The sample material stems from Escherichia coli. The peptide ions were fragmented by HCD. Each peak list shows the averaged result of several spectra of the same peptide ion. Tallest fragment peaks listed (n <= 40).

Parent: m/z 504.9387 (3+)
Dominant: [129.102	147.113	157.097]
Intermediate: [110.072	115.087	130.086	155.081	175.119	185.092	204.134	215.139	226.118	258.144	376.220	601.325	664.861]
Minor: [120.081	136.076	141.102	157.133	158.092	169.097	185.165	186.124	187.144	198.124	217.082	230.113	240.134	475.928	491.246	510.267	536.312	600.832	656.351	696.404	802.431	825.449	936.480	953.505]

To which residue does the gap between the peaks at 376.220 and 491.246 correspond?
gap=115.026; residue=aspartate (D); residue mass=115.027

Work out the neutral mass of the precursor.
1511.794 Da, calculated as (m/z − 1.00728) × 3.

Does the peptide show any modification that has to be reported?
No, none to report.

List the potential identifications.
SPQEIRPTIDTQK
Est. probability: 99%

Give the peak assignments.
129.102 is y1-H2O | 130.086 is y1-NH3 | 147.113 is y1 | 157.097 is a2 | 185.092 is b2 | 258.144 is y2-NH3 | 376.220 is y3 | 475.928 is y12 3+ | 491.246 is y4 | 536.312 is y9 2+ | 600.832 is y10 2+ | 656.351 is y11-NH3 2+ | 664.861 is y11 2+ | 802.431 is y7